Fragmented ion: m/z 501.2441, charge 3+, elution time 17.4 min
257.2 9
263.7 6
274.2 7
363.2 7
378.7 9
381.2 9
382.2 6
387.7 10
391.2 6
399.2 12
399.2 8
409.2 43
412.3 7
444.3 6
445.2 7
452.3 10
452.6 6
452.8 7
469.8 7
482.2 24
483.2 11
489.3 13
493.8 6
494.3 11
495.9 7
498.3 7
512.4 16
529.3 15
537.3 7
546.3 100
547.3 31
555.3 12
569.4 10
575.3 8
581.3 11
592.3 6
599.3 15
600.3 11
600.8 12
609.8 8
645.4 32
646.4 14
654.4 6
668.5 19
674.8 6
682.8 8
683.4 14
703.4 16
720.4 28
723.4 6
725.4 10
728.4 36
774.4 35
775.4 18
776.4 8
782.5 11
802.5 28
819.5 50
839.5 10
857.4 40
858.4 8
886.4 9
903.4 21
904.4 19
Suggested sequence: HFNTVEEVHSRF
Posterior probability: 0.99
Theoretical neutral mass: 1500.7110 Da; Intensity explained: 50%; Bond coverage: 7 of 11; Species: Homo sapiens; Precursor neutral mass: 1500.710 Da
Peak assignments: {"257.2": "a_2", "381.2": "b_3-H2O", "387.7": "y_6(2+)", "391.2": "y_3-H2O", "399.2": "b_3", "409.2": "y_3", "452.3": "y_7(2+)", "469.8": "b_8-H2O(2+)", "482.2": "b_4-H2O", "529.3": "y_4-NH3", "546.3": "y_4", "581.3": "b_5-H2O", "599.3": "b_5", "645.4": "y_5", "646.4": "y_5 iso1", "682.8": "y_11(2+)", "728.4": "b_6", "774.4": "y_6", "775.4": "y_6 iso1", "857.4": "b_7", "858.4": "b_7 iso1", "886.4": "y_7-NH3", "903.4": "y_7"}

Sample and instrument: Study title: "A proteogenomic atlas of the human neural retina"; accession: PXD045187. The sample analysed here came from Homo sapiens. Experimental condition: material: neural retina; clinical group: healthy (no visual impairment). Protein cleavage by chymotrypsin. For these measurements the instrument was timsTOF Pro 2. Low-resolution MS/MS; allow 0.5 m/z on fragment masses.